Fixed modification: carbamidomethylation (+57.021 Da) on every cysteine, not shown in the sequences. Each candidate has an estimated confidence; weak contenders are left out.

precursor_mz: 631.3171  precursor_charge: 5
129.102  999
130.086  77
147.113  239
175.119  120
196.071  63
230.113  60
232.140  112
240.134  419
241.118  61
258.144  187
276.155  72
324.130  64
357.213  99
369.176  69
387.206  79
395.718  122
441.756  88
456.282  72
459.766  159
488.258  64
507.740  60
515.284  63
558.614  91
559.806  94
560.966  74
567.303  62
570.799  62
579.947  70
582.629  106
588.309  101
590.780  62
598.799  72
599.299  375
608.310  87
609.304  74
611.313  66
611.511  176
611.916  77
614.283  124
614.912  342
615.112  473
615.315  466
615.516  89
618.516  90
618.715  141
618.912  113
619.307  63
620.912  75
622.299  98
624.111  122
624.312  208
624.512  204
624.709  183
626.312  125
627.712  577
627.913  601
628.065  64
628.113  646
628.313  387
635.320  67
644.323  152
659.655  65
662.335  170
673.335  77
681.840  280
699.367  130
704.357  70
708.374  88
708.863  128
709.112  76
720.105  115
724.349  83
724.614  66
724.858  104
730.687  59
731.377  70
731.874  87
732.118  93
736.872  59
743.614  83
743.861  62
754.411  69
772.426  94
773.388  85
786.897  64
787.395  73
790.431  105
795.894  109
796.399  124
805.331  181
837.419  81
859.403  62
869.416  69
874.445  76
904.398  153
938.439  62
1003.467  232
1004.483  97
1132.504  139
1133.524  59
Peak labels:
129.102	y1-H2O
628.113	parent-NH3^5+ 13C
627.913	parent-NH3^5+
627.712	parent-H2O^5+
615.315	y10-H2O^2+
240.134	b2-H2O
628.313	parent-NH3^5+ 13C2
681.840	y11^2+
147.113	y1
258.144	b2
662.335	y5
459.766	y7^2+
644.323	b5
618.715	parent-CH4SO^5+ 13C
699.367	b11-H2O^2+
626.312	b5-H2O
796.399	y13^2+ 13C
395.718	y6^2+
618.912	parent-CH4SO^5+ 13C2
795.894	y13^2+
790.431	y6
559.806	y9^2+
772.426	b6
618.516	parent-CH4SO^5+
708.374	b11^2+
441.756	b7-H2O^2+
731.874	y12^2+ 13C
837.419	y14-CH4SO^2+
387.206	y6-NH3^2+
130.086	y1-NH3
673.335	y11-NH3^2+
787.395	y13-H2O^2+ 13C
276.155	y2
731.377	y12^2+
579.947	y14^3+
869.416	y14^2+
754.411	b6-H2O
369.176	b3-H2O
635.320	b10-H2O^2+
786.897	y13-H2O^2+
515.284	b4
570.799	b9-H2O^2+
241.118	b2-NH3
Leading candidate: EKEKEKKEEEKM[Oxidation]EVDEAEKKEEKEK
Probability: 99%
Lower-ranked matches: -
Chemical formula: C131H222N34O53S; Precursor error: +1.6 ppm; Matched intensity: 55%; Organism: Homo sapiens; Precursor neutral mass: 3151.549 Da; Order not shown by the fragments: E1-K2, E3-K4, K7-K11, D15-E16, A17-E18, E21-K23

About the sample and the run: The sample comes from Homo sapiens. The proteins were cleaved with trypsin. Spectra were acquired by HCD fragmentation.